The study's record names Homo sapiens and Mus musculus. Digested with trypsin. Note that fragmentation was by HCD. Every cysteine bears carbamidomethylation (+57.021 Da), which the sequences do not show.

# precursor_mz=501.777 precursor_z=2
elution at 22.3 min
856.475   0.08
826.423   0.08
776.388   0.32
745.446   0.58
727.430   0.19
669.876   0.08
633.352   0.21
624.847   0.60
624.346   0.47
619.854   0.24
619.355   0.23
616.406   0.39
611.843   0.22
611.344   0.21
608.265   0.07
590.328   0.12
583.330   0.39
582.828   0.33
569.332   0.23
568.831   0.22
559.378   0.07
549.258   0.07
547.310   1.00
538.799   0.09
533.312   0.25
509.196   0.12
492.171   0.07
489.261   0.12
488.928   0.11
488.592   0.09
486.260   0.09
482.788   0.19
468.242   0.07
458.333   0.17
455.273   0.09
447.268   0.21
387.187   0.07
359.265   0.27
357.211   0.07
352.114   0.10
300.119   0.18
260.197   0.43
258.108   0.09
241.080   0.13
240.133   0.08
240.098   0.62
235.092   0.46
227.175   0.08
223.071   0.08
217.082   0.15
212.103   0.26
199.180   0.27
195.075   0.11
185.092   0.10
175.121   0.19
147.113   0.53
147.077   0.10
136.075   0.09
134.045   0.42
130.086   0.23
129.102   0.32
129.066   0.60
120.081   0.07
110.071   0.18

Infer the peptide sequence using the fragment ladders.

The precursor has m/z 501.777 and charge 2+, which gives a neutral mass of 1001.539 Da.

y ladder from the C-terminus, baseline water + proton = 19.018:
y1 147.113: +128.095 = K
y2 260.197: +113.084 = L/I
y3 359.265: +99.068 = V
y4 458.333: +99.068 = V
y5 559.378: +101.045 = T
y6 616.406: +57.028 = G
y7 745.446: +129.040 = E
Remainder from the last y ion to MH+: 257.10 = perhaps A + W, or C(+57.02) + P, or E + Q (order unknown)

Partial sequence: <gap 257.10>EGTVVLK. I and L are not distinguished.

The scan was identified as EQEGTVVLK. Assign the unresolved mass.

257.10 = EQ (calculated 257.101)
Whole peptide: calculated 1001.539 Da, measured 1001.539.

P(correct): 99%
Peak labels: 129.102 -> y1-H2O, 130.086 -> y1-NH3, 147.113 -> y1, 240.098 -> b2-H2O, 241.080 -> b2-NH3, 258.108 -> b2, 260.197 -> y2, 357.211 -> int. GTVV, 359.265 -> y3, 387.187 -> int. EGTV, 458.333 -> y4, 559.378 -> y5, 616.406 -> y6, 727.430 -> y7-H2O, 745.446 -> y7, 856.475 -> y8-NH3